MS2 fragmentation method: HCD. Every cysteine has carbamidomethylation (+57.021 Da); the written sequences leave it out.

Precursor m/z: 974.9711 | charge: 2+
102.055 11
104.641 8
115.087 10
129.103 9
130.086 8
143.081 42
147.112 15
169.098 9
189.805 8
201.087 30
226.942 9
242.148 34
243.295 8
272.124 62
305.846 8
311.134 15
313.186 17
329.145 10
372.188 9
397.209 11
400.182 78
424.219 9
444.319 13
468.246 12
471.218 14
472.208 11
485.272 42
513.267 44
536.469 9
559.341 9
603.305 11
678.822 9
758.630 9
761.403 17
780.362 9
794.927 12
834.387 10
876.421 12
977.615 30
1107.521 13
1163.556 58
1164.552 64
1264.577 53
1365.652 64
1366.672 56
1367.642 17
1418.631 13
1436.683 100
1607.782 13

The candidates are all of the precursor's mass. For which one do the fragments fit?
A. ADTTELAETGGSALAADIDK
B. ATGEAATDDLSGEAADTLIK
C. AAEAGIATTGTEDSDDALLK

Candidate C, AAEAGIATTGTEDSDDALLK. Matched fragment ions of the b and y series: 1 for A, 1 for B and 13 for C.

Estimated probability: 0.98
Peak labels:
147.112,y(1)
444.319,y(4)
559.341,y(5)
761.403,y(7)
876.421,y(8)
1163.556,y(11)
1264.577,y(12)
1365.652,y(13)
1436.683,y(14)
143.081,b(2)
272.124,b(3)
400.182,b(5)
513.267,b(6)
129.103,y(1)-H2O
130.086,y(1)-NH3
115.087,a(2)
372.188,a(5)
485.272,a(6)
201.087,AE internal
242.148,AGI internal
313.186,AGIA internal
329.145,AEAG internal
102.055,E immonium
1164.552,y(11) isotope